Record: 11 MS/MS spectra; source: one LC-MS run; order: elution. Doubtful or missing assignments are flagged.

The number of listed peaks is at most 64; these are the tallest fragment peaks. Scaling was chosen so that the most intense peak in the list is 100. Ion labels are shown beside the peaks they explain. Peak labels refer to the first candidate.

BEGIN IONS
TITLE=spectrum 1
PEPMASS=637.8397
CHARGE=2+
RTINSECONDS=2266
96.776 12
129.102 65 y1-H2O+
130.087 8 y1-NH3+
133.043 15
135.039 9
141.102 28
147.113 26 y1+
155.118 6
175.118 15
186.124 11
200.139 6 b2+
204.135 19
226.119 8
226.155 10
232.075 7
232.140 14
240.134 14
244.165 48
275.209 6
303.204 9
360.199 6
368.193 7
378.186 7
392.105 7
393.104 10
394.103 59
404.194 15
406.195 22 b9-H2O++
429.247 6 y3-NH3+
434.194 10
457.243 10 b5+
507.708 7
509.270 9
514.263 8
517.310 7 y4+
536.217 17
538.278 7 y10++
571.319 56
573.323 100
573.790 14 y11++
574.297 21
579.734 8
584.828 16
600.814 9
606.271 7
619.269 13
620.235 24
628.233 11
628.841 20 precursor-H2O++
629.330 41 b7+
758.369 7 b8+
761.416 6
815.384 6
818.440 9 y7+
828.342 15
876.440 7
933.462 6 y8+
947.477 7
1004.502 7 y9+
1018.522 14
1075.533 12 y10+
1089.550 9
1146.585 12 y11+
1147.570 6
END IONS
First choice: KAAADTAEANK(+57.02)K [50%]; else KAAADTAEANKK(+57.02) [5%]; else other [45%]
The fragments leave the site open.

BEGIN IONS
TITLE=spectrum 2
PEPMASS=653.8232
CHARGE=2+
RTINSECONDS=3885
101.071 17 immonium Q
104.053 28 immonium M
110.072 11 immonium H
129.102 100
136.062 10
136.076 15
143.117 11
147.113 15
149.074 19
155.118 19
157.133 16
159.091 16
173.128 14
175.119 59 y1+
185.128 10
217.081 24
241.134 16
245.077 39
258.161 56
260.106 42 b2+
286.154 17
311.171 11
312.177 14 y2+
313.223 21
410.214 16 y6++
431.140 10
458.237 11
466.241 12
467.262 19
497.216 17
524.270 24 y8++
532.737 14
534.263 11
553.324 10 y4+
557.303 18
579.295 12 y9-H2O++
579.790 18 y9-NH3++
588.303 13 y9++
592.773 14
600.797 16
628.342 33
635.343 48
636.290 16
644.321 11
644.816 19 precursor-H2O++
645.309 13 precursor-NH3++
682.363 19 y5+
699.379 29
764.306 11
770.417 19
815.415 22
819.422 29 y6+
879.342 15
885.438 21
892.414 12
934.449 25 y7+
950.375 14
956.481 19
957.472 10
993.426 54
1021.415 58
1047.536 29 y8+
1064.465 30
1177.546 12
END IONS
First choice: MQLDHEQLHR [99%]

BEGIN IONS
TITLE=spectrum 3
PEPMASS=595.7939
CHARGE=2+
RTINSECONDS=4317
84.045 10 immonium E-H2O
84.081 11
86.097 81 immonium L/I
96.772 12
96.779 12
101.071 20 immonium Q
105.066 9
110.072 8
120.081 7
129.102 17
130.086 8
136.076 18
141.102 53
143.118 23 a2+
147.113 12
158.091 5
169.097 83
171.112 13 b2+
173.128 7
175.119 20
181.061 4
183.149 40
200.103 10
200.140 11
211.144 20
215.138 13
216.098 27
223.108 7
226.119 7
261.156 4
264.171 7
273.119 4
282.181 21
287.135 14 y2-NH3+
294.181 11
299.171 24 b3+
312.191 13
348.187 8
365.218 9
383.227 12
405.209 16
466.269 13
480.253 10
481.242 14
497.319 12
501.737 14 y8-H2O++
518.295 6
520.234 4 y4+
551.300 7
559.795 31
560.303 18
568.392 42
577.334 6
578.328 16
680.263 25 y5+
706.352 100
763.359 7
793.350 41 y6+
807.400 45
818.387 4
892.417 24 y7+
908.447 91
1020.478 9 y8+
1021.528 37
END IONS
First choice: VAQVLC(+57.02)ESRE [99%]

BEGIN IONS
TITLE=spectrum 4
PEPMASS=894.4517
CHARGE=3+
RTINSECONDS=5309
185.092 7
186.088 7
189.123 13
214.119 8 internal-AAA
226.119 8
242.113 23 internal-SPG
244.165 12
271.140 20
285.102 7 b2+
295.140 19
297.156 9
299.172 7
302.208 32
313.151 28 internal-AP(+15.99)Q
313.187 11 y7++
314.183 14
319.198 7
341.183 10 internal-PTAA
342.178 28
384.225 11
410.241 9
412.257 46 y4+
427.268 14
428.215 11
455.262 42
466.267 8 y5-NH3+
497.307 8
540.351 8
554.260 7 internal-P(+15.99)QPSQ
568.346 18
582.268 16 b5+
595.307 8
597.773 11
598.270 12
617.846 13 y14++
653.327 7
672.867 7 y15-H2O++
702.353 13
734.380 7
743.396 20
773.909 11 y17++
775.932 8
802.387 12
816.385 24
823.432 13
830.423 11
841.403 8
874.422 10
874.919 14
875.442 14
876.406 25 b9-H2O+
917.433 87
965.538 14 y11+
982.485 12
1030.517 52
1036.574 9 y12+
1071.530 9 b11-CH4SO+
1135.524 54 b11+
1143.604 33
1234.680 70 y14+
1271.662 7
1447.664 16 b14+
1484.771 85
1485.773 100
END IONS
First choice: M(+15.99)HPISPGSAP(+15.99)QPSQPTAAPTAAAAPPAK [20%]; else M(+15.99)HPISP(+15.99)GSAPQPSQPTAAPTAAAAPPAK [10%]; else other [70%]
The fragments leave the site open.

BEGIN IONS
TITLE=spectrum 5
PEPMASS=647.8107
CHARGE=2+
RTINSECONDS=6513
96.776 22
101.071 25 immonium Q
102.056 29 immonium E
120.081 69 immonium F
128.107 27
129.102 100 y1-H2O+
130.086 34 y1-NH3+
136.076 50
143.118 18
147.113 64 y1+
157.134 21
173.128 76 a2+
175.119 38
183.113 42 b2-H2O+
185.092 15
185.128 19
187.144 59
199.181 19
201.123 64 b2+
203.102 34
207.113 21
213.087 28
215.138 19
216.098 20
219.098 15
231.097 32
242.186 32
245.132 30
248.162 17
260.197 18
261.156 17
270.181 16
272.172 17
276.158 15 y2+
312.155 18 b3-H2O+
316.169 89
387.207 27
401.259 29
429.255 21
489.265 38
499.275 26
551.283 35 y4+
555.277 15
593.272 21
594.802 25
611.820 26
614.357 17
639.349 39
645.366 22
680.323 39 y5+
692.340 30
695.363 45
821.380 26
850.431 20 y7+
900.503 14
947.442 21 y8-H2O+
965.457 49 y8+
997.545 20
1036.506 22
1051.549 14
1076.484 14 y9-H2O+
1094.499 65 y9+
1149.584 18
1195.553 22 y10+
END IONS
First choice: VTES(+27.99)GLEFQEK [90%]

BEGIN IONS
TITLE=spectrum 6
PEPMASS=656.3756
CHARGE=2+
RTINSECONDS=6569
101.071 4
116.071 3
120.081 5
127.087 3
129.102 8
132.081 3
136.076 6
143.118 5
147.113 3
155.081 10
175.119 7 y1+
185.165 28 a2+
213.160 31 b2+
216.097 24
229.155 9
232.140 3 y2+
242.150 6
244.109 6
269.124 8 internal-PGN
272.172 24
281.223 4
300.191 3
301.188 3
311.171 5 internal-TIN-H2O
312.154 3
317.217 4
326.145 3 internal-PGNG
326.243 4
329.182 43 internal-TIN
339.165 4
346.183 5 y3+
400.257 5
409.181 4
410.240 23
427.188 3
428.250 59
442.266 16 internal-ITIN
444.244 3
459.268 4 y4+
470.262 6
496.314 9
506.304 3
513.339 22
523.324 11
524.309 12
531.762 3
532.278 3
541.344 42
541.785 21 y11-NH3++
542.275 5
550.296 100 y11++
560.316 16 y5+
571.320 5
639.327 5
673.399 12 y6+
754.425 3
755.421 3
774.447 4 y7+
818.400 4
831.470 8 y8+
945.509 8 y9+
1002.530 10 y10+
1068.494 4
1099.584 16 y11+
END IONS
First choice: LVPGNGTITINGR [99%]

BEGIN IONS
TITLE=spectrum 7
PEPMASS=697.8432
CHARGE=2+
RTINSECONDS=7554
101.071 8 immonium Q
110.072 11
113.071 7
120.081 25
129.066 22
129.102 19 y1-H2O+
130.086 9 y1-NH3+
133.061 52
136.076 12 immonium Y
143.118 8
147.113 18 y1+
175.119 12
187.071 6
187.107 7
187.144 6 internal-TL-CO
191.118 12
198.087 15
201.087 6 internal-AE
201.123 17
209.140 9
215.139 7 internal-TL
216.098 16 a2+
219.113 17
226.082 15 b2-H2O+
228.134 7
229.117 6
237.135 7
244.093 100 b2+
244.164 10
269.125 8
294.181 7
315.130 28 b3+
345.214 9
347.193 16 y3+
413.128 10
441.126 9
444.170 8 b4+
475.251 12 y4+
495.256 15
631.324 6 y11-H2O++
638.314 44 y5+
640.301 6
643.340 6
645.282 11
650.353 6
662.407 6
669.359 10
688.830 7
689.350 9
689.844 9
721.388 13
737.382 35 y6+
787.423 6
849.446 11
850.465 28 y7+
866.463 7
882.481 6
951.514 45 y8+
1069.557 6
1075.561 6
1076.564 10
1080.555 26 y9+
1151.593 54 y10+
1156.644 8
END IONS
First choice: N(+0.98)QAETLVYQAEK [90%]; else NQ(+0.98)AETLVYQAEK [10%]
The fragments leave the site open.

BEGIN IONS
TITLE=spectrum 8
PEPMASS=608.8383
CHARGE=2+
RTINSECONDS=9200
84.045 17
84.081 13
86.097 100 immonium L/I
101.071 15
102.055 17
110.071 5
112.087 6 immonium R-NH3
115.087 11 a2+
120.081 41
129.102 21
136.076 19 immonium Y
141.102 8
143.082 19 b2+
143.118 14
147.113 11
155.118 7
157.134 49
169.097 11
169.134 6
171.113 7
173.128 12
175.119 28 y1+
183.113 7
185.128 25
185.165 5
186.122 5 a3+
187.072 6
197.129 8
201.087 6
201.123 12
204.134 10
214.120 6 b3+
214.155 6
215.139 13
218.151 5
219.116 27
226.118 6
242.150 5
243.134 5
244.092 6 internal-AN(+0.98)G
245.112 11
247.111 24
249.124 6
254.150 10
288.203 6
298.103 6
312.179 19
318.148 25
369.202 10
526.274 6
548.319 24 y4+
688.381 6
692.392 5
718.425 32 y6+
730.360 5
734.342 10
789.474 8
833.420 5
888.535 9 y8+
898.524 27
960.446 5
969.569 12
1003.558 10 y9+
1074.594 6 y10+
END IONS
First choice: AAAN(+0.98)GLGLPLYR [99%]

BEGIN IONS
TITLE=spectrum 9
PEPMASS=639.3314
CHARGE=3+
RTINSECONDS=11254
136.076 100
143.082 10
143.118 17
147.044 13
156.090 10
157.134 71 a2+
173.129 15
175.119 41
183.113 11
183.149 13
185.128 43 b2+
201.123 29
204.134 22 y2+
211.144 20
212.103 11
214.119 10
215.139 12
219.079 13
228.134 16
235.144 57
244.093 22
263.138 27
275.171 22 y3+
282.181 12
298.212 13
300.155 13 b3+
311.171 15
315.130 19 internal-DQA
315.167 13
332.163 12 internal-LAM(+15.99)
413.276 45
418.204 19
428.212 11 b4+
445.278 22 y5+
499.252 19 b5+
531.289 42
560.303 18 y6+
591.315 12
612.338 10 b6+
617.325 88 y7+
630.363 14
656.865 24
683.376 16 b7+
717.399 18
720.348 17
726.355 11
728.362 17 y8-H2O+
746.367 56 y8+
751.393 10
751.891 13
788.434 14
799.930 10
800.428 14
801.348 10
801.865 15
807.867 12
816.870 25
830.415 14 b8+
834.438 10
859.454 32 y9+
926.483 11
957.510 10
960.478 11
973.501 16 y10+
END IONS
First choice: ALDQALAM(+15.99)LNLEGN(+0.98)GLAGK [99%]

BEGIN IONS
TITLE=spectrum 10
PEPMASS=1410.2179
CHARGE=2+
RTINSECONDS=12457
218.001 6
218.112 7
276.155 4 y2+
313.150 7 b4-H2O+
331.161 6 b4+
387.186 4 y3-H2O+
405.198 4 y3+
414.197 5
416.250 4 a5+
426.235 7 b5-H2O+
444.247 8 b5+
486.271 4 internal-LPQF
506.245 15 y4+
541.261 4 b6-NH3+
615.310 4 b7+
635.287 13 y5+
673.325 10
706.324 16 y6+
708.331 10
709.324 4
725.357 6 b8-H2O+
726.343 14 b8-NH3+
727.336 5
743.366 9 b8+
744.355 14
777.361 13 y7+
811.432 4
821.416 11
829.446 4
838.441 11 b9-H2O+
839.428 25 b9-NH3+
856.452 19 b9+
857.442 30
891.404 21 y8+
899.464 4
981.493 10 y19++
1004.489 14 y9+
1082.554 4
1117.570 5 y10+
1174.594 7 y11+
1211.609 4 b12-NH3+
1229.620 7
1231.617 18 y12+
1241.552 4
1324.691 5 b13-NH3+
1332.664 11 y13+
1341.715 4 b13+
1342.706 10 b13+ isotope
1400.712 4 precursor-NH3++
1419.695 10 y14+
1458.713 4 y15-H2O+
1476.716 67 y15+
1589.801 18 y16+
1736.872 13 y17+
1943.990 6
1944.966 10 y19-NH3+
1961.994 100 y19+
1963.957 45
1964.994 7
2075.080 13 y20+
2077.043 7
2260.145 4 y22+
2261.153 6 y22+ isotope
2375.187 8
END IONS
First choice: TASALNGQLPQFIGSTGGLLNAAETEEK via the M+2 peak [70%]; else TASALN(+0.98)GQLPQFIGSTGGLLNAAETEEK via the M+1 peak [25%]
Deamidation and a 13C precursor both add about 1 Da.

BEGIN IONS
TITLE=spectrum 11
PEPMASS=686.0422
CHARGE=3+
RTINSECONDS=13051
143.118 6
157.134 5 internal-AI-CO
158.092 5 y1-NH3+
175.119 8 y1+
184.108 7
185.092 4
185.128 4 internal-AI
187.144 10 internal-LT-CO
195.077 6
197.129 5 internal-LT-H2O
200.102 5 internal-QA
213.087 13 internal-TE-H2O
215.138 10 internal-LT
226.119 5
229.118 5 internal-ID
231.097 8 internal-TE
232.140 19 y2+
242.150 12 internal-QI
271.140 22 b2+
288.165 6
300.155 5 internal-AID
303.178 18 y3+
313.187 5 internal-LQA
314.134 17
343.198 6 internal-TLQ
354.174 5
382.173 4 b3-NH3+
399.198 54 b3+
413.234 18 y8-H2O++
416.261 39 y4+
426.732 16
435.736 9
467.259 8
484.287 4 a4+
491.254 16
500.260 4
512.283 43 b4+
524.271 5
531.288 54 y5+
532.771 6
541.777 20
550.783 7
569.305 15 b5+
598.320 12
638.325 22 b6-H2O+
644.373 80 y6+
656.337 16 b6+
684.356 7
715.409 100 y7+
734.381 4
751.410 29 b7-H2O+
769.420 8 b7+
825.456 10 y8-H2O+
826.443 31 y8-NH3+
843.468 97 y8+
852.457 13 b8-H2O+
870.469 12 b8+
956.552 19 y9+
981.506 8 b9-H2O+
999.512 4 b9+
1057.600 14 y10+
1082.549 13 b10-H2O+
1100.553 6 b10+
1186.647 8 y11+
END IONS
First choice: (+57.02)-VNQIGSLTETLQAIDLAGR [65%]; else other [35%]

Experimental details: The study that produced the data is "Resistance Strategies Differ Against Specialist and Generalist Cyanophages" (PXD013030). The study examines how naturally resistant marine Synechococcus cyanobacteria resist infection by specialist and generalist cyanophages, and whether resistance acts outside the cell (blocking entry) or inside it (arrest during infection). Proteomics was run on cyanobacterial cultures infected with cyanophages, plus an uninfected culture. Sample details: organism: Synechococcus; treatment: cyanophage infection. Cleavage enzyme: trypsin. The fragmentation method was HCD, and the measurements were made on Q Exactive.